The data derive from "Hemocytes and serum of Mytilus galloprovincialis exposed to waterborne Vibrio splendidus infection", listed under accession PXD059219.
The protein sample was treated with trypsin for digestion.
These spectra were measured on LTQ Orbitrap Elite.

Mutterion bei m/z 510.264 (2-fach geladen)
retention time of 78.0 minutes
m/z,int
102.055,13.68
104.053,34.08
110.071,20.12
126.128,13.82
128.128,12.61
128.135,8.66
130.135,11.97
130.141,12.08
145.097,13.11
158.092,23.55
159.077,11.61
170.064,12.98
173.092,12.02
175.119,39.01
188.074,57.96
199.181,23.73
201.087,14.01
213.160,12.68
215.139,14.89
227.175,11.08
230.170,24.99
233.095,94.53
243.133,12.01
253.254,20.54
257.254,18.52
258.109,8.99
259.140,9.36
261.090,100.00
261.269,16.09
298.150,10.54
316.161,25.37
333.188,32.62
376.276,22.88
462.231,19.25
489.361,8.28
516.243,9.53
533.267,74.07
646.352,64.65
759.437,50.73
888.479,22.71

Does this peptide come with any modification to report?
No modifications to list.

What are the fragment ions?
175.119 -> y1+ +R | 333.188 -> y3+ +GT | 462.231 -> y4+ +E | 533.267 -> y5+ +A | 646.352 -> y6+ +I | 759.437 -> y7+ +L | 888.479 -> y8+ +E | 261.090 -> b2+ +ME | 158.092 -> y1-NH3+ | 259.140 -> y2-NH3+ | 316.161 -> y3-NH3+ | 516.243 -> y5-NH3+ | 233.095 -> a2+ | 159.077 -> int(GT) | 173.092 -> int(AE-CO) | 199.181 -> int(LI-CO) | 201.087 -> int(AE) | 215.139 -> int(EL-CO) | 227.175 -> int(LI) | 243.133 -> int(EL) | 258.109 -> int(AEG) | 102.055 -> immonium E | 104.053 -> immonium M

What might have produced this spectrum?
  MELIAEGTR | confident, 99%

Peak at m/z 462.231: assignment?
It is y4+ at m/z 462.231: the last 4 residues (EGTR), charge 1+.

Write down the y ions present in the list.
y1, y3, y4, y5, y6, y7 and y8.

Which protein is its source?
Flotillin (MGAL_10B055719, A0A8B6CV11), residues 297 to 305.